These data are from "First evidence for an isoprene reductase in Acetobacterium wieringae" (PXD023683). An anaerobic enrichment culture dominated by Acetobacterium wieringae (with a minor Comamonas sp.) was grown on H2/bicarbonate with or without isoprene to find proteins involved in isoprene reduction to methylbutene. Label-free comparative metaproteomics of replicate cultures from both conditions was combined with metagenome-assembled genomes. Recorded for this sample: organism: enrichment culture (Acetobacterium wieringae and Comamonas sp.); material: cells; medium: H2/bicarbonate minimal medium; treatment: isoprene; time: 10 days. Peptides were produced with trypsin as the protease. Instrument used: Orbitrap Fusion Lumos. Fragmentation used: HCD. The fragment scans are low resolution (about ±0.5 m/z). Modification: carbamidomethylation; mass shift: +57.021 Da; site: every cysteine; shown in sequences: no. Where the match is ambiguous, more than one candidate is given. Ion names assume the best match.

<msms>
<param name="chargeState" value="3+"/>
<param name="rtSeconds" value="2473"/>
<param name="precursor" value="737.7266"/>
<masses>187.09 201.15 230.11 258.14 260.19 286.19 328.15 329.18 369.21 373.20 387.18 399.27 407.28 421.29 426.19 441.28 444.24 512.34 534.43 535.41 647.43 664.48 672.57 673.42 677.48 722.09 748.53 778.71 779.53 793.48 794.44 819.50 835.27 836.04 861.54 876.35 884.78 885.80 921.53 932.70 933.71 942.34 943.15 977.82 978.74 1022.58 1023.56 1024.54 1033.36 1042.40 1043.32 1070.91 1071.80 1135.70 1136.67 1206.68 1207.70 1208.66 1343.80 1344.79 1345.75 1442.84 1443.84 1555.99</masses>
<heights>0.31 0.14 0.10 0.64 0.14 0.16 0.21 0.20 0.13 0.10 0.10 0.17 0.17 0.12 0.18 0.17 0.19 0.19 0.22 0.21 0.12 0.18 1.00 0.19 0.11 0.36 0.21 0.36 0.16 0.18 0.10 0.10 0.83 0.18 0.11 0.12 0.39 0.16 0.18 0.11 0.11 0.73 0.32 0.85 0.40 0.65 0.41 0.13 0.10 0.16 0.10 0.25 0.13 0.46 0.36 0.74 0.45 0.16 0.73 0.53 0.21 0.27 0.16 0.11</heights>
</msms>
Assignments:
230.11,a3
258.14,b3
260.19,y2
407.28,y3
426.19,b5-H2O
444.24,b5
535.41,y4
647.43,y5-NH3
664.48,y5
672.57,y11 2+
722.09,y12 2+
778.71,y13 2+
793.48,y6
794.44,y6 iso1
835.27,y14 2+
884.78,y15 2+
921.53,y7
942.34,y16 2+
977.82,y17 2+
1022.58,y8
1023.56,y8 iso1
1033.36,b19 2+ or y18-H2O 2+
1042.40,y18 2+
1070.91,y19 2+
1135.70,y9
1136.67,y9 iso1
1206.68,y10
1207.70,y10 iso1
1343.80,y11
1344.79,y11 iso1
1442.84,y12
1443.84,y12 iso1
1555.99,y13
Possible peptides:
  AGEADVLLVHAITQEEQFIK, very strong, 99%
Modified residues: none
Molecular formula: C99H159N25O32
Theoretical neutral mass: 2210.1583 Da
Share of listed intensity explained: 70%
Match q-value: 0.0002
Precursor neutral mass: 2210.158 Da